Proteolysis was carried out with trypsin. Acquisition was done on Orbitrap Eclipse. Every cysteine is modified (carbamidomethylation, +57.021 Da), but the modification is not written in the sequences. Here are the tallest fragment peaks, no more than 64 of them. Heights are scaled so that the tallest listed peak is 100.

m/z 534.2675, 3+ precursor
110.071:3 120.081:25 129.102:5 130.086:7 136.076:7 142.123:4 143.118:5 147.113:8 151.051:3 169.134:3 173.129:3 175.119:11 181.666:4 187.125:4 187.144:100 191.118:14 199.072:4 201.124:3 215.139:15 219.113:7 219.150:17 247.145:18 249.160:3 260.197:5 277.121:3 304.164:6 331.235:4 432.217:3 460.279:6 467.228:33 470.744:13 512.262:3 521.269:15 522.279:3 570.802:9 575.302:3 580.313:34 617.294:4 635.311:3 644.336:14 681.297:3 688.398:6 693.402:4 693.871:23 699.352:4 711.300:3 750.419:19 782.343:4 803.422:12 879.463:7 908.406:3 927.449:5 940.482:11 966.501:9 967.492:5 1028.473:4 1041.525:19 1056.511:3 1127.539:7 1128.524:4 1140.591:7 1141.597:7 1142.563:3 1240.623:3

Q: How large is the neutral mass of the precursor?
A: Applying (m/z − 1.00728) × 3 yields 1599.781 Da.

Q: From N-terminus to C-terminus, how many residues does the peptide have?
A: A total of 14 residues.

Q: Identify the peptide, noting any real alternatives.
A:
- AFESSLSEGLLYER (99%)

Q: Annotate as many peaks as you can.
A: 175.119 -> y1; 304.164 -> y2; 467.228 -> y3; 580.313 -> y4; 693.402 -> y5; 750.419 -> y6; 879.463 -> y7; 966.501 -> y8; 219.113 -> b2; 635.311 -> b6; 908.406 -> b9; 575.302 -> y10-NH3++; 617.294 -> b6-H2O; 191.118 -> a2; 120.081 -> imm. F; 136.076 -> imm. Y
Likely co-fragmented peptide: TIVFVTHDIDEALK, 3+, precursor 534.29. Ions: 147.113 -> y1; 215.139 -> b2; 260.197 -> y2; 331.235 -> y3; 460.279 -> y4; 803.422 -> y7; 940.482 -> y8; 1041.525 -> y9; 1140.591 -> y10; 1141.597 -> b10